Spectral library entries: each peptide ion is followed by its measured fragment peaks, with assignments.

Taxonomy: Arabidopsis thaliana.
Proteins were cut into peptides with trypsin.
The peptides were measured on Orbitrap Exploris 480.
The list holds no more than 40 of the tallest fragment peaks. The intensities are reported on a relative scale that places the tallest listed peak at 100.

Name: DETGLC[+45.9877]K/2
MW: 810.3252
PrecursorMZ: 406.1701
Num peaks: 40
102.055 27 E immonium
110.071 7
122.009 9
129.101 59 y1-H2O+
130.081 28
131.068 13
133.086 18
136.076 10
147.113 44 y1+
166.087 9
171.113 8 int. GL
173.129 13
175.114 24
181.061 38
191.119 6
199.071 14
215.139 17
217.082 100 a2+
239.154 43
245.076 28 b2+
254.162 7
258.143 6
263.141 7
272.163 14 int. TGL
278.099 6 y2-H2O+
296.110 65 y2+
324.118 8
409.194 9 y3+
414.386 13
420.209 9
466.214 36 y4+
496.326 10
530.613 6
552.318 17
567.263 63 y5+
615.274 32
625.370 13
678.299 10 y6-H2O+
681.354 14
811.313 16
Conf.: 0.99

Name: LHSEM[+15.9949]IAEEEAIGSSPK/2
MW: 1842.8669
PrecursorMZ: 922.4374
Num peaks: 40
110.071 17 H immonium
126.055 7
138.055 21
147.113 7 y1+
166.062 29
168.066 9
204.087 16
223.155 20 a2+
226.156 7 y2-H2O+
234.124 29
244.167 47 y2+
251.150 100 b2+
331.199 11 y3+
338.182 20 b3+
407.229 7
467.227 8 b4+
475.251 34 y5+
489.246 10
588.331 16 y6+
614.261 17 b5+
659.368 17 y7+
704.228 7
727.342 12 b6+
788.417 13 y8+
865.897 36 y16++
890.444 26 prec-CH4SO++
895.467 76
948.388 23
1117.538 54 y11+
1230.624 20 y12+
1360.616 9 y13-NH3+
1442.691 15
1511.730 10
1529.736 53 y15-CH4SO+
1593.733 42 y15+
1666.792 21 y16-CH4SO+
1712.785 15 y16-H2O+
1761.870 16
1807.836 18
1825.861 24
Conf.: 0.99

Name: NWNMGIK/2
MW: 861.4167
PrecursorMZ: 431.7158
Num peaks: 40
120.081 16
130.073 91
133.086 23
142.063 12
147.112 56 y1+
149.043 7
159.092 35 W immonium
170.066 18
199.086 24
225.065 18
239.081 15
246.091 23 int. NM
256.118 25
257.197 34
260.197 11 y2+
273.135 48 a2+
284.107 17 b2-NH3+
301.130 13 b2+
303.112 26 int. NMG
311.114 7
317.219 34 y3+
329.093 7
339.144 11
342.017 17
360.029 26
366.181 18 y6-NH3++
414.689 44
423.202 7 prec-NH3++
448.259 39 y4+
545.276 23 y5-NH3+
562.302 100 y5+
569.182 30
586.210 8 b5-NH3+
588.280 15
632.377 10
654.274 10
682.267 9
699.307 17
748.382 29 y6+
758.365 34
Conf.: 0.99

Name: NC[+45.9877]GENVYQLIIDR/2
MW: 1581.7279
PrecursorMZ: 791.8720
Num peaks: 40
115.087 11
130.079 21
133.086 62
136.075 49 Y immonium
147.113 27
159.098 21
169.097 11
171.096 20
175.119 18 y1+
177.112 17
199.108 19
201.087 10
201.135 12
221.082 10
231.113 10
239.155 10
248.133 12
257.197 19
260.197 17
264.047 15 b2+
270.145 36
373.282 10
403.231 12 y3+
516.313 14 y4+
530.173 12
583.419 27
629.399 16 y5+
757.451 23 y6+
769.496 12
779.419 12
920.522 73 y7+
982.487 12
1019.586 25 y8+
1085.637 15
1133.645 28 y9+
1200.666 35
1313.757 19
1319.705 30 y11+
1481.852 13
1581.805 100
Conf.: 0.99